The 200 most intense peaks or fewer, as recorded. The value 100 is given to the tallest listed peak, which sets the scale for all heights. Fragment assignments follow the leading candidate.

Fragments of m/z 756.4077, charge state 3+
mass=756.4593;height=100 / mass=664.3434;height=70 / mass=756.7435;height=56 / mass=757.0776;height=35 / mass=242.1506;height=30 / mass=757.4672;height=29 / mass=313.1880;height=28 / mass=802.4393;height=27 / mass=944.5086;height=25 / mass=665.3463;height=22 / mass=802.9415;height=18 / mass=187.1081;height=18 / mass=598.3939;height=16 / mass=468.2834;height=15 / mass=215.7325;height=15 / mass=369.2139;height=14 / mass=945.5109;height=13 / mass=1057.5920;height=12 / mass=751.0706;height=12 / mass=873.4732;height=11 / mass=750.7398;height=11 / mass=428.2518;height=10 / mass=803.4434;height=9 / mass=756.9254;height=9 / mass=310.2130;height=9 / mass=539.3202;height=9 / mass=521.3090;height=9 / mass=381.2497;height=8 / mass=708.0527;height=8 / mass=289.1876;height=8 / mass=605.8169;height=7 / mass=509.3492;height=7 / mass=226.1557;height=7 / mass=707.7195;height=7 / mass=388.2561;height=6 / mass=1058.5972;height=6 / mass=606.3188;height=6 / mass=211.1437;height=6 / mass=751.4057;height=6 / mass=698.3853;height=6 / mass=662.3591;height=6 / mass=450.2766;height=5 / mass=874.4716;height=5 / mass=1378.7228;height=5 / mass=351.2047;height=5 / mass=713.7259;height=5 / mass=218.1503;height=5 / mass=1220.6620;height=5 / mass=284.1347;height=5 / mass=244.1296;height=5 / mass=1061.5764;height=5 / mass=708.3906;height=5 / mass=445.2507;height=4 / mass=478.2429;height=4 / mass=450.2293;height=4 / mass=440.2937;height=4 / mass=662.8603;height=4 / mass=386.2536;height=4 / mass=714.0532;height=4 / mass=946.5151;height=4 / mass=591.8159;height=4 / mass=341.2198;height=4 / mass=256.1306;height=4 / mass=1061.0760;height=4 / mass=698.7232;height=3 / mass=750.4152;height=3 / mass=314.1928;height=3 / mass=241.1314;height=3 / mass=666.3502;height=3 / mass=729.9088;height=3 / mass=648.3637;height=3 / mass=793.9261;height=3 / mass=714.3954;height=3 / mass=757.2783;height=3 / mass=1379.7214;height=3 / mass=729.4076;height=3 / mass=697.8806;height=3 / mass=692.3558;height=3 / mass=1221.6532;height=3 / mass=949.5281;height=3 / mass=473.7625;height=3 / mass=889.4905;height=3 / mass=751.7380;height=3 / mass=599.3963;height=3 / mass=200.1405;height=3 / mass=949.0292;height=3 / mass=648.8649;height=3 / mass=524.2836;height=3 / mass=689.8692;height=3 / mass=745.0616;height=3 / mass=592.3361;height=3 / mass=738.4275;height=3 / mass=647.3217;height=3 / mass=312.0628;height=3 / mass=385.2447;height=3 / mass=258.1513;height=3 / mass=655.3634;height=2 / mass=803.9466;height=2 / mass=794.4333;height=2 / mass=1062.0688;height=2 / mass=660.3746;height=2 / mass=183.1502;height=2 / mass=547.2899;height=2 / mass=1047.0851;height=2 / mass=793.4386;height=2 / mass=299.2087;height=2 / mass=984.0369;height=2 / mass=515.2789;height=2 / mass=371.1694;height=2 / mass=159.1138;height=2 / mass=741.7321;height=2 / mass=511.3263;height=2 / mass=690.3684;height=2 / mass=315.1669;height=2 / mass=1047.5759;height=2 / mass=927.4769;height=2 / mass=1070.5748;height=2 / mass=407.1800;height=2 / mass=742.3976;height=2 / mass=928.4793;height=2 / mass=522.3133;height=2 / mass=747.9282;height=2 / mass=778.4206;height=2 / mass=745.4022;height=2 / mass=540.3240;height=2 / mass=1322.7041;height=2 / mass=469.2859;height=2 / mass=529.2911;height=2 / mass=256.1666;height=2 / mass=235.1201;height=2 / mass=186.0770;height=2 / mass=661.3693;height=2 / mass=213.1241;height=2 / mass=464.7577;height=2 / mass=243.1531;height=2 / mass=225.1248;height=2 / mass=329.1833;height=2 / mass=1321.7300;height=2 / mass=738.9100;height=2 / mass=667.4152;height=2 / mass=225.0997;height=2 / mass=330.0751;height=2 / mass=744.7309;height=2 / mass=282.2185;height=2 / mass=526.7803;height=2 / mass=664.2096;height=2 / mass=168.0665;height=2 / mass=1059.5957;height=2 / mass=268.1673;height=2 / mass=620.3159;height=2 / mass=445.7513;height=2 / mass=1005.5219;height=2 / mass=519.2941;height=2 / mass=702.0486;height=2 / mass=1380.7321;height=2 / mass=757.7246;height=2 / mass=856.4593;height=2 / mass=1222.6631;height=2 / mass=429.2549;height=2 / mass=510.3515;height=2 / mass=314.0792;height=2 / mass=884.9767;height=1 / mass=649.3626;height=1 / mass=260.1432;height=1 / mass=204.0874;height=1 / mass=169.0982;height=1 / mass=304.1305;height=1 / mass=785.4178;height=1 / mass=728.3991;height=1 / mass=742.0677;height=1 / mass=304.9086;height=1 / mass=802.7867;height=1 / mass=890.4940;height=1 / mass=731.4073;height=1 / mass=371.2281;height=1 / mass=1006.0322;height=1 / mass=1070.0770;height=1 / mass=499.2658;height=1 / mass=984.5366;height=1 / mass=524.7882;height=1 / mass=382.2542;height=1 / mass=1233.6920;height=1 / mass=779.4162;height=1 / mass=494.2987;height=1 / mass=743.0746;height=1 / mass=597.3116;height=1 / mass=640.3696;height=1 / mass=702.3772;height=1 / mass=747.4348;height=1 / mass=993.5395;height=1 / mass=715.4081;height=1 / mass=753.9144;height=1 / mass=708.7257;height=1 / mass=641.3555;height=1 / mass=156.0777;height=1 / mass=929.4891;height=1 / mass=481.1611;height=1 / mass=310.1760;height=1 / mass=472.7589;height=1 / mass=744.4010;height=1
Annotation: 284.13 is y2, 371.17 is y3, 499.27 is y4, 655.36 is y5, 802.44 is y6, 873.47 is y7, 944.51 is y8, 472.76 is y8²⁺, 1057.59 is y9, 1220.66 is y10, 1378.72 is y12, 689.87 is y12²⁺, 753.91 is y13²⁺, 1005.52 is y17²⁺, 386.25 is b3, 664.34 is b5, 889.49 is b7, 445.25 is b7²⁺, 473.76 is b8²⁺, 524.28 is b9²⁺, 605.82 is b10²⁺, 662.36 is b11²⁺, 697.88 is b12²⁺, 884.98 is b15²⁺, 949.03 is b16²⁺, 1061.08 is b18²⁺, 785.42 is y6-NH3, 856.46 is y7-NH3, 927.48 is y8-NH3, 793.44 is y14-H2O²⁺, 793.93 is y14-NH3²⁺, 241.13 is b2-NH3, 647.32 is b5-NH3, 464.76 is b8-H2O²⁺, 515.28 is b9-H2O²⁺, 597.31 is b10-NH3²⁺, 984.04 is b17-NH3²⁺, 750.42 is p-H2O³⁺, 750.74 is p-NH3³⁺, 225.10 is int. SH, 226.16 is int. PK, 256.17 is int. IAA, 547.29 is int. PKGTY, 660.37 is int. PKGTYI, 445.75 is b7²⁺ M+1, 524.79 is b9²⁺ M+1, 606.32 is b10²⁺ M+1, 662.86 is b11²⁺ M+1, 665.35 is b5 M+1, 666.35 is b5 M+2, 690.37 is y12²⁺ M+1, 751.07 is p-NH3³⁺ M+1, 751.41 is p-NH3³⁺ M+2, 751.74 is p-NH3³⁺ M+3, 794.43 is y14-NH3²⁺ M+1, 803.44 is y6 M+1, 874.47 is y7 M+1, 890.49 is b7 M+1, 928.48 is y8-NH3 M+1, 929.49 is y8-NH3 M+2, 945.51 is y8 M+1, 946.52 is y8 M+2, 949.53 is b16²⁺ M+1, 984.54 is b17-NH3²⁺ M+1, 1006.03 is y17²⁺ M+1, 1058.60 is y9 M+1, 1059.60 is y9 M+2, 1061.58 is b18²⁺ M+1, 1062.07 is b18²⁺ M+2, 1379.72 is y12 M+1, 1380.73 is y12 M+2
Putative IDs:
#1 TRKYDPKGTYIAAFRKSHQ	0.99
PTMs: none
Molecular formula: C102H159N31O28
Calculated mass: 2266.1971 Da
Precursor mass error: +1.8 ppm
Bond coverage: 16 of 18
Protein: Uncharacterized protein (HERILL_LOCUS14391, A0A7R8Z055)
Precursor neutral mass: 2266.201 Da

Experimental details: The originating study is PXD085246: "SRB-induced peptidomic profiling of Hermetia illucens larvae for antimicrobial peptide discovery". Origin (species): Hermetia illucens. Experimental condition: material: whole larvae; time: fifth-instar larvae, 24 h after challenge; treatment: untreated control; extract: 8 M urea lysate, ultrafiltration filtrate (peptides). Protease: none. Setup: Q Exactive HF-X, HCD.